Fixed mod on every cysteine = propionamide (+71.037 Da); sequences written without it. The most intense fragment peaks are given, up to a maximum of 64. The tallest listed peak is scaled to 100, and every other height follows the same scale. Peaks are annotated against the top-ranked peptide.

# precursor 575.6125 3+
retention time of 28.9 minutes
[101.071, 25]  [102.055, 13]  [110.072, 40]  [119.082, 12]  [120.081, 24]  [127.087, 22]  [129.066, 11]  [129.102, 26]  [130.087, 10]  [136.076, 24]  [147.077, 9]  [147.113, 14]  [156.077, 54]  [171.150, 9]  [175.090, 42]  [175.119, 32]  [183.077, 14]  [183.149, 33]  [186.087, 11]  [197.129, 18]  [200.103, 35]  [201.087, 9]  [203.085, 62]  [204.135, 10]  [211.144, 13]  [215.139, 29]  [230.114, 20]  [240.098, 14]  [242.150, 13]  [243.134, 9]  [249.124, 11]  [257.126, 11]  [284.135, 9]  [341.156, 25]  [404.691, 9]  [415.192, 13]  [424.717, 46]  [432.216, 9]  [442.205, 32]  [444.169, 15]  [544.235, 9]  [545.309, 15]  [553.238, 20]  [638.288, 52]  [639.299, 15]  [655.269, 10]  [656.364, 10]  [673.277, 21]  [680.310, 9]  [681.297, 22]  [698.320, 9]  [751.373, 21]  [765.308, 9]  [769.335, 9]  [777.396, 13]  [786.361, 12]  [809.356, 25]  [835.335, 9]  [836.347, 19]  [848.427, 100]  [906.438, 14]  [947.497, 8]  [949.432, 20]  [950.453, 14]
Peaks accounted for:
| m/z | ion |
|---|---|
| 156.077 | y1 +H |
| 284.135 | y3 +GA |
| 341.156 | y4 +G |
| 442.205 | y5 +T |
| 698.320 | y7 +QQ |
| 230.114 | b2 +TQ |
| 415.192 | b4 +NA |
| 544.235 | b5 +E |
| 673.277 | b6 +E |
| 786.361 | b7 +I |
| 553.238 | y6-NH3 |
| 680.310 | y7-H2O |
| 681.297 | y7-NH3 |
| 809.356 | y8-NH3 |
| 404.691 | y8-H2O++ |
| 655.269 | b6-H2O |
| 769.335 | b7-NH3 |
| 186.087 | internal GGA |
| 444.169 | internal NAEE |
| 101.071 | immonium Q |
| 102.055 | immonium E |
| 110.072 | immonium H |
Peptide candidates: {"TQNAEEIIQQQTGGAH": "almost certain"}
Formula: C70H113N23O28
Calculated monoisotopic mass: 1723.8125 Da
Mass error: +1.8 ppm
Intensity explained: 32%
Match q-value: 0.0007
Cleavage: one end was not made by the enzyme

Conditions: Protease: trypsin. Spectra from Q Exactive.